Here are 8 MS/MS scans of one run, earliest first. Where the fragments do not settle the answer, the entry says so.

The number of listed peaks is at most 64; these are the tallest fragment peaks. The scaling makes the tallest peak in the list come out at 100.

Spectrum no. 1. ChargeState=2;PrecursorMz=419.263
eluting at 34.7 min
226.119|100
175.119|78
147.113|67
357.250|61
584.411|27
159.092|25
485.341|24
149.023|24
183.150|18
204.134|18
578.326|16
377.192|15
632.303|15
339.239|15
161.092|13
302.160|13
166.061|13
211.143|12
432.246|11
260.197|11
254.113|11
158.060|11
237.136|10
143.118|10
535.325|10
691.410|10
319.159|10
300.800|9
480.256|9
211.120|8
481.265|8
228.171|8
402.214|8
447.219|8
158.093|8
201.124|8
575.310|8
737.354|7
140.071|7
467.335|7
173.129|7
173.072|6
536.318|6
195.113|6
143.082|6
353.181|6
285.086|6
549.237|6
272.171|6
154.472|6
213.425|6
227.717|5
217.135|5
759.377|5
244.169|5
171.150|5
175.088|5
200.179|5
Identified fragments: 147.113 [y1], 226.119 [a3], 254.113 [b3], 260.197 [y2], 339.239 [y3-H2O], 353.181 [b4], 357.250 [y3], 467.335 [y4-H2O], 485.341 [y4], 578.326 [b6], 584.411 [y5], 691.410 [b7]
Best candidate: D(-18.01)GVVKPLK
P(correct): 85%
Lower-ranked matches: none in contention
Precursor neutral mass: 836.511 Da

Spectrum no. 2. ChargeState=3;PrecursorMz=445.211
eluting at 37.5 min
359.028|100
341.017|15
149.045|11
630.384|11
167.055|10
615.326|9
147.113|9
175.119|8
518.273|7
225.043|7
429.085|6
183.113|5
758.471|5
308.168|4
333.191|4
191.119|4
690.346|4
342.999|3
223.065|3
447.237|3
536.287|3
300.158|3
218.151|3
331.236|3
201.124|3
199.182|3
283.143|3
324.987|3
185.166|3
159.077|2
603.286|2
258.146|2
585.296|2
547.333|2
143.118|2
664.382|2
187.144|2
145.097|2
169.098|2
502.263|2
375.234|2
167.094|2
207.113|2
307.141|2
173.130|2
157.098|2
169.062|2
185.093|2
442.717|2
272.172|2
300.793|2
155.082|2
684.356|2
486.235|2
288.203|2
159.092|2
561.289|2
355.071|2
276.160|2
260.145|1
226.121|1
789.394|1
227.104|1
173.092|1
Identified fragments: 175.119 [y1], 288.203 [y2], 375.234 [y3], 442.717 [y7++], 486.235 [y8++], 603.286 [y10++], 690.346 [y6]
Best candidate: GAAYSH(+57.02)AEDSIR
P(correct): 40%
Lower-ranked matches: none in contention
Precursor neutral mass: 1332.611 Da

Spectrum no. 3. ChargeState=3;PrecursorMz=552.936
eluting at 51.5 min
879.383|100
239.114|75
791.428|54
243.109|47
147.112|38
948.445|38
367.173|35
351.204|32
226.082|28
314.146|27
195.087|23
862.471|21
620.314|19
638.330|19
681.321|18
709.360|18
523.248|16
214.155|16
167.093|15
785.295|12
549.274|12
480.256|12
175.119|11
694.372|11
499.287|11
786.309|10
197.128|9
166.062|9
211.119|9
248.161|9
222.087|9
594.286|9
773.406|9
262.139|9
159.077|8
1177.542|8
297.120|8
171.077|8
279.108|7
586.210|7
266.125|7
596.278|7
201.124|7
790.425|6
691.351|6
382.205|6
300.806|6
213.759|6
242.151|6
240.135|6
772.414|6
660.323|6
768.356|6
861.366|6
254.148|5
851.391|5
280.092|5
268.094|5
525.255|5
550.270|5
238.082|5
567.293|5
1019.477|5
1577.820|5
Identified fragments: 147.112 [y1], 159.077 [int(SA)], 171.077 [int(T(-18.01)S)], 201.124 [int(IS)], 211.119 [a2], 214.155 [int(QI-CO)], 239.114 [b2], 240.135 [int(AAP)], 242.151 [int(QI)], 266.125 [int(HQ)], 351.204 [y3], 367.173 [b3], 480.256 [b4], 523.248 [y5], 549.274 [b5-H2O], 550.270 [b5-NH3], 567.293 [b5], 594.286 [y6], 620.314 [b6-H2O], 638.330 [b6], 681.321 [y7], 691.351 [b7-H2O], 709.360 [b7], 768.356 [y8], 851.391 [y9], 948.445 [y10], 1019.477 [y11], 1177.542 [y13]
Best candidate: THQISAAPT(-18.01)SSAGDGFK
P(correct): 85%
Lower-ranked matches: none in contention
Precursor neutral mass: 1655.786 Da

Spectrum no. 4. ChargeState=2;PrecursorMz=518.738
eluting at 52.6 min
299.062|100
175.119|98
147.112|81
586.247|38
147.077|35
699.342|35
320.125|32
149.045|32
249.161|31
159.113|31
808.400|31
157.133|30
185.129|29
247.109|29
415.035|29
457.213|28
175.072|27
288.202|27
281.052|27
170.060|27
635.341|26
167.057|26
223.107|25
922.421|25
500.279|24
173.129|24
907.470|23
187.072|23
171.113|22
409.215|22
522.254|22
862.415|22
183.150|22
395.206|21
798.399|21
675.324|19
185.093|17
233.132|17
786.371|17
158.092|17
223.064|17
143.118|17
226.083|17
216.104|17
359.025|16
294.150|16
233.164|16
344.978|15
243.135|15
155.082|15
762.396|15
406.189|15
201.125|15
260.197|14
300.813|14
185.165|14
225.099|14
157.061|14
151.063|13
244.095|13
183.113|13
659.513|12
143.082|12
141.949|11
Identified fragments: 147.077 [a2], 147.112 [y1], 157.061 [b2-H2O], 175.072 [b2], 294.150 [y2], 320.125 [b3-H2O], 457.213 [y3], 522.254 [y4-CH4SO], 635.341 [y5-CH4SO], 699.342 [y5]
Best candidate: SSYLEYM(+15.99)K
P(correct): 99%
Lower-ranked matches: none in contention
Precursor neutral mass: 1035.461 Da

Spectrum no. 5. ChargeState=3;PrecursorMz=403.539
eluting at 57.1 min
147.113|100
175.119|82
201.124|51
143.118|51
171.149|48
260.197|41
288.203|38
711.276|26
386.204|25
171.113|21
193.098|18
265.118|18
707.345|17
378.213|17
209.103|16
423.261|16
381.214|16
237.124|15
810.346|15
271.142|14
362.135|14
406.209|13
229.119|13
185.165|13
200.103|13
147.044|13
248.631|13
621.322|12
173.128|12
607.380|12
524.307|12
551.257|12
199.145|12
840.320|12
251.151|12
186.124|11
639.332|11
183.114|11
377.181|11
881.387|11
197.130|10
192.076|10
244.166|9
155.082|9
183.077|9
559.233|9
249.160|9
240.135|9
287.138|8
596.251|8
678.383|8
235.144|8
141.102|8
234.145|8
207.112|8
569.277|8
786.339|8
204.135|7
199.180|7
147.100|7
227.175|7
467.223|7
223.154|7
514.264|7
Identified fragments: 147.113 [y1], 186.124 [b2], 260.197 [y2], 378.213 [a4], 406.209 [b4], 423.261 [y3], 524.307 [y4], 551.257 [b5-H2O], 569.277 [b5], 621.322 [y5-H2O], 639.332 [y5]
Best candidate: GKGYYDTYLK with an M+1 precursor
P(correct): 99%
Lower-ranked matches: none in contention
Precursor neutral mass: 1207.595 Da (M+1 peak)

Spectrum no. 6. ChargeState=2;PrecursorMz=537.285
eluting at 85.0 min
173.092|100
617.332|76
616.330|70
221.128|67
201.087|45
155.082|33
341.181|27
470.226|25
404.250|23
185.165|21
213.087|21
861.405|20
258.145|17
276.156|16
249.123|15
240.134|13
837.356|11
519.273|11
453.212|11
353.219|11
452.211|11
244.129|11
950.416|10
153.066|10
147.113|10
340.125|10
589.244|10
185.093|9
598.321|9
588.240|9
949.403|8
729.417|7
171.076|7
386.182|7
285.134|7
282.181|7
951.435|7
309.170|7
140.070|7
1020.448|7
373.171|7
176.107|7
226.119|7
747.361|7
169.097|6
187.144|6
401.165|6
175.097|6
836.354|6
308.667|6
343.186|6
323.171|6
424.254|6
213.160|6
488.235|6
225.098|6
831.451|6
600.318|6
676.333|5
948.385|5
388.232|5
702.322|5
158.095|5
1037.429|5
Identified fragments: 147.113 [y1], 185.165 [a2], 213.160 [b2], 676.333 [y6], 747.361 [y7], 861.405 [y8]
Best candidate: VINAFD(-18.01)DGLK
P(correct): 20%
Lower-ranked matches: VINAFDD(-18.01)GLK [20%]
The fragments leave the site open.
Precursor neutral mass: 1072.555 Da

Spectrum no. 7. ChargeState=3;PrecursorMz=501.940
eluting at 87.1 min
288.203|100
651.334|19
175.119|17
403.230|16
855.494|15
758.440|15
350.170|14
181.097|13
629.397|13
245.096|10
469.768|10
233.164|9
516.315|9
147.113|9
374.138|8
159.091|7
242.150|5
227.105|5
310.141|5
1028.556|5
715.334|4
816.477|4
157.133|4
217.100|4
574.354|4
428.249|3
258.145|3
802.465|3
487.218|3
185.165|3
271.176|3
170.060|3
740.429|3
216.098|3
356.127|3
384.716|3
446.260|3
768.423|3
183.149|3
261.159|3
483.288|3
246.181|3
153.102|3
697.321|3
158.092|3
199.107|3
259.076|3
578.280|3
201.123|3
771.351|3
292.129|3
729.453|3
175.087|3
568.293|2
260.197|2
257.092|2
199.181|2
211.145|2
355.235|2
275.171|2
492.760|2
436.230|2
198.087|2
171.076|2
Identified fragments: 147.113 [y1], 233.164 [a2], 260.197 [y2], 261.159 [b2], 574.354 [y4], 802.465 [y6], 1028.556 [y8]
Best candidate: FIQSPEDLEK(+57.02)LK
P(correct): 35%
Lower-ranked matches: none in contention
Precursor neutral mass: 1502.798 Da

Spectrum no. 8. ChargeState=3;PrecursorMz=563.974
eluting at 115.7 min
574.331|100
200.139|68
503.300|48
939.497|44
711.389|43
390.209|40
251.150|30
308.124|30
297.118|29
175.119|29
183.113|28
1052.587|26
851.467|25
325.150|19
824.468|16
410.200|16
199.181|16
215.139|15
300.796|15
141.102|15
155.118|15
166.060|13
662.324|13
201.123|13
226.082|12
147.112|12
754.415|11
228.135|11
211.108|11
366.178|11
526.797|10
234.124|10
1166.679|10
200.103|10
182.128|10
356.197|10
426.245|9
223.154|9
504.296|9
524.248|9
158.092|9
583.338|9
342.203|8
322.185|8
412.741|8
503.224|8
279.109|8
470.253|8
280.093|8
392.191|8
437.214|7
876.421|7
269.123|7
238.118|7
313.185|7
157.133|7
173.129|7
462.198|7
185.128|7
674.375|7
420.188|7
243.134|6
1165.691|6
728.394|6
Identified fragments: 158.092 [y1-NH3], 175.119 [y1], 322.185 [y2], 420.188 [y3-NH3], 426.245 [b7++], 437.214 [y3], 470.253 [b4], 504.296 [b8++], 754.415 [b6], 851.467 [b7]
Best candidate: QIVERQPRMLDFR with an M+2 precursor
P(correct): 60%
Lower-ranked matches: none in contention
Precursor neutral mass: 1688.900 Da (M+2 peak)

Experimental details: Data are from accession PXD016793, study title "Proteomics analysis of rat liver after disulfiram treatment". This sample is of Rattus norvegicus origin. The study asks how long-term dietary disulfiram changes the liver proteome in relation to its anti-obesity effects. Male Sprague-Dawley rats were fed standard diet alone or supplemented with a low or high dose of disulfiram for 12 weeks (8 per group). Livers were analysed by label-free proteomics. The digest was prepared with trypsin. Instrument: Q Exactive (fragmentation by HCD).